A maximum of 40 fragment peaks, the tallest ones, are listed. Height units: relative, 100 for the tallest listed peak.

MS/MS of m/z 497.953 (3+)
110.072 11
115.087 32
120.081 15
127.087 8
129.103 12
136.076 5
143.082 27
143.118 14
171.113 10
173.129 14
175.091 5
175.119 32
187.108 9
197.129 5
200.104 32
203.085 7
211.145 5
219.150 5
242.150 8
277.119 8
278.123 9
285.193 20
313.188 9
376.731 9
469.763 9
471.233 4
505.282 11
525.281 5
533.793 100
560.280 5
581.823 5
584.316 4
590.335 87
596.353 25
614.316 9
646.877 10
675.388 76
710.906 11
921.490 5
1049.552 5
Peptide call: AAGLLGAGERPPINR
How sure: 99%
Formula: C64H110N22O19; Intensity explained: 80%; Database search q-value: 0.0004; Protein match: LPS-assembly protein LptD (NITINOP_2818, A0A0S4KX74); Location: 619-633; Organism: Candidatus Nitrospira
Fragment matches: {"a2+": 115.087, "b2+": 143.082, "int(GL-CO)": 143.118, "int(GL)": 171.113, "y1+": 175.119, "b3+": 200.104, "int(PI)": 211.145, "int(AGL)": 242.150, "a4+": 285.193, "b4+": 313.188, "y6++": 376.731, "y8++": 469.763, "y9++": 505.282, "y10-NH3++": 525.281, "y10++": 533.793, "y11-NH3++": 581.823, "y11++": 590.335, "y5+": 596.353, "y12++": 646.877, "y13++": 675.388, "y14++": 710.906, "y8-NH3+": 921.490, "y10-NH3+": 1049.552}

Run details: Organism(s): Candidatus Nitrospira inopinata. Protein digestion was performed with trypsin. MS2 spectra: HCD, acquired on Q Exactive HF.